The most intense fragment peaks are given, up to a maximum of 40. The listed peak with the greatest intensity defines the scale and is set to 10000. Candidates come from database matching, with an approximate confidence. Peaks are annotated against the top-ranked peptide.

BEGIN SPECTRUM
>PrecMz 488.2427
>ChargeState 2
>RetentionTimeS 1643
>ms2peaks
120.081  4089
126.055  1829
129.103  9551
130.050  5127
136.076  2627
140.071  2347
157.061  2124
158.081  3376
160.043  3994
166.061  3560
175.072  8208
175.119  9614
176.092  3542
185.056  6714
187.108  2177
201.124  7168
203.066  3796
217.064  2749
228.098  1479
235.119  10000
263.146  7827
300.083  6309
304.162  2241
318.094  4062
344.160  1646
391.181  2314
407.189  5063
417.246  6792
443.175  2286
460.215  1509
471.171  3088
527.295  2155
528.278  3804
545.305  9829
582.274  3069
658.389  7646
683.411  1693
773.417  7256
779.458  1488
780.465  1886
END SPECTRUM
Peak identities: y1 = 175.119, y2 = 304.162, y3 = 417.246, y4 = 545.305, y5 = 658.389, y6 = 773.417, b2 = 203.066, b3 = 318.094, y4-H2O = 527.295, y4-NH3 = 528.278, b2-H2O = 185.056, b3-H2O = 300.083, a2 = 175.072
Leading candidate: DSDLQLER
How sure: 99%
Chemical formula: C39H66N12O17; Calculated monoisotopic mass: 974.4669 Da; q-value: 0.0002; Termini: one end was not made by the enzyme; Order not shown by the fragments: D1-S2

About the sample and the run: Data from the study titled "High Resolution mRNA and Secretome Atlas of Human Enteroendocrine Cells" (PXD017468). The sample material stems from Homo sapiens. Sample conditions: material: organoid conditioned medium; treatment: forskolin; dose: 10 µM; time: 24 h secretion after 5 days differentiation; extract: 10 kDa filtrate, endogenous peptides. Enzyme used for proteolysis: trypsin. Mass spectrometer Q Exactive HF, fragmentation HCD.